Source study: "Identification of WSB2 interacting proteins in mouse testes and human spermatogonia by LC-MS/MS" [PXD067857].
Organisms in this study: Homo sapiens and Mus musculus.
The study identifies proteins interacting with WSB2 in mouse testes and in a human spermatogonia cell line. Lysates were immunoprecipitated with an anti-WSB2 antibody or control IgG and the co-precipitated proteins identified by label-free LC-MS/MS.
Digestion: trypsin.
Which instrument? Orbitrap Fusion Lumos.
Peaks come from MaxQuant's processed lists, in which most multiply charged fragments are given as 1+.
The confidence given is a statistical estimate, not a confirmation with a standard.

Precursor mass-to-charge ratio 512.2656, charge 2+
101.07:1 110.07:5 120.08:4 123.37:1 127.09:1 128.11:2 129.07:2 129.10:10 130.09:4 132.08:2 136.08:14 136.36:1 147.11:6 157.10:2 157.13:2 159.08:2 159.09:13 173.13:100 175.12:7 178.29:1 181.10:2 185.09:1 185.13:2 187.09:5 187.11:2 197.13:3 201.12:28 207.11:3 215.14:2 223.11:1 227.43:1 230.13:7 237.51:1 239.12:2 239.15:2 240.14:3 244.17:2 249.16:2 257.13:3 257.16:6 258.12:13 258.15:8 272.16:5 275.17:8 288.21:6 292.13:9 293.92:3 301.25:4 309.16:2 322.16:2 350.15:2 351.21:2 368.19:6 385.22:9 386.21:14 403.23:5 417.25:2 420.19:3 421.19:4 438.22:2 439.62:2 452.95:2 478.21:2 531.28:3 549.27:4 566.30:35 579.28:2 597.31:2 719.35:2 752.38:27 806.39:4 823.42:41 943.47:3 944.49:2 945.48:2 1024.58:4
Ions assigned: y1 +K = 147.11 | y2 +Q = 275.17 | y3 +Q = 403.23 | y4 +Y = 566.30 | y5 +W = 752.38 | y6 +A = 823.42 | b2 +SL = 201.12 | b3 +A = 272.16 | y1-H2O = 129.10 | y1-NH3 = 130.09 | y2-H2O = 257.16 | y2-NH3 = 258.15 | y3-H2O = 385.22 | y3-NH3 = 386.21 | y4-NH3 = 549.27 | y6-NH3 = 806.39 | a2 = 173.13 | a3 = 244.17 | int LA-CO = 157.13 | int LA = 185.13 | int AW-CO = 230.13 | int QQ = 257.13 | int AW = 258.12 | int YQ = 292.13 | int WY-CO = 322.16 | int WY = 350.15 | int YQQ = 420.19 | int AWY = 421.19 | int WYQ = 478.21 | immonium Q = 101.07 | immonium Y = 136.08 | immonium W = 159.09
Candidate: SLAWYQQK, probability 50% / SIAWYQQK, probability 50%
These differ only by I and L, which have the same mass.